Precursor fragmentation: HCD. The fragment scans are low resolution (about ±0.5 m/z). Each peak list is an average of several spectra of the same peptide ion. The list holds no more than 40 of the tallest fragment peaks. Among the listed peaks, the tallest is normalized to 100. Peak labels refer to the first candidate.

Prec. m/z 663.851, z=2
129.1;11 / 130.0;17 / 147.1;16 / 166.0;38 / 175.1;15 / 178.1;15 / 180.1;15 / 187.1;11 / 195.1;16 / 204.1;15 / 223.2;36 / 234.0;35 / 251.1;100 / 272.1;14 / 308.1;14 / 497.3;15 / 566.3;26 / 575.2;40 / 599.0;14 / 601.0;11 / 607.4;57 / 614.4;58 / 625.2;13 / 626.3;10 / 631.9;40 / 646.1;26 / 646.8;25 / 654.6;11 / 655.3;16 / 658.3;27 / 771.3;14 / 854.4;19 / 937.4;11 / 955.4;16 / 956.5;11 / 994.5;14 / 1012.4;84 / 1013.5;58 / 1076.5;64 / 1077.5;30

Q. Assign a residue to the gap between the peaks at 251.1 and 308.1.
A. The spacing comes out at 57.0. That corresponds to glycine (G), residue mass 57.0.

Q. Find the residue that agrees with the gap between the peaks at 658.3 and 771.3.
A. The two peaks differ by 113.0; this matches leucine or isoleucine (L/I), residue mass 113.1.

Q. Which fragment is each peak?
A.
ion	m/z
y_1	175.1
a_2	223.2
b_2	251.1
b_3	308.1
y_11^2	607.4
precursor-18^2	654.6
y_6	658.3
y_7	771.3
b_8	854.4
y_10	1076.5
y_10+i	1077.5

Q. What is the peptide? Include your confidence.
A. LHGTM(ox)IGQQAVR
Reliability: almost certain

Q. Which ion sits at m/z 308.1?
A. m/z 308.1 represents b_3, namely the first 3 residues (LHG), charge 1+.

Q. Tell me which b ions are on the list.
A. b2, b3 and b8.

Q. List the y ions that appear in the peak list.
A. y1, y6, y7, y10 and y11.